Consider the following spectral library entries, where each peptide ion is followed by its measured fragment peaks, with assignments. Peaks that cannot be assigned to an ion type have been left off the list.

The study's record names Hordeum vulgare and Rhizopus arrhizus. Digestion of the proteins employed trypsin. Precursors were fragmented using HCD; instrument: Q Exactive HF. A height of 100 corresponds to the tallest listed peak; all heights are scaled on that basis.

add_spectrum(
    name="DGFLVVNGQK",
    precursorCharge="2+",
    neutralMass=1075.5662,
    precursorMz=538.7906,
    peak_mz=[86.097, 120.081, 129.102, 147.113, 173.055, 320.123, 332.194, 446.235, 545.301, 644.371, 757.459],
    height=[33, 100, 7, 8, 6, 21, 9, 7, 20, 28, 12],
    ion=["Imm-L/I", "Imm-F", "y1-H2O", "y1", "b2", "b3", "y3", "y4", "y5", "y6", "y7"]
)
Posterior probability: 0.99

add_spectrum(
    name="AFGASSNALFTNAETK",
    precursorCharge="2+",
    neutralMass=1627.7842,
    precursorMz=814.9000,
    peak_mz=[120.081, 191.118, 205.097, 219.113, 248.160, 276.134, 319.178, 347.169, 562.282, 663.328, 810.397, 923.479, 994.516, 1108.554, 1282.611],
    height=[93, 72, 14, 55, 36, 100, 25, 13, 15, 37, 60, 51, 30, 18, 27],
    ion=["Imm-F", "a2", "internal-FG", "b2", "y2", "b3", "a4", "b4", "y5", "y6", "y7", "y8", "y9", "y10", "y12"]
)
Posterior probability: 0.99

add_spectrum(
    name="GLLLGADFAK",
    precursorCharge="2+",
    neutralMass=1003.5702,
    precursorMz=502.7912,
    peak_mz=[84.081, 86.097, 120.081, 129.102, 143.118, 147.112, 171.113, 218.150, 244.092, 284.196, 365.219, 480.242, 551.278, 608.306, 721.391, 834.469],
    height=[3, 100, 14, 3, 18, 3, 16, 3, 3, 11, 5, 4, 3, 19, 12, 4],
    ion=["Imm-K-NH3", "Imm-L/I", "Imm-F", "y1-H2O", "a2", "y1", "b2", "y2", "internal-GAD", "b3", "y3", "y4", "y5", "y6", "y7", "y8"]
)
Posterior probability: 0.99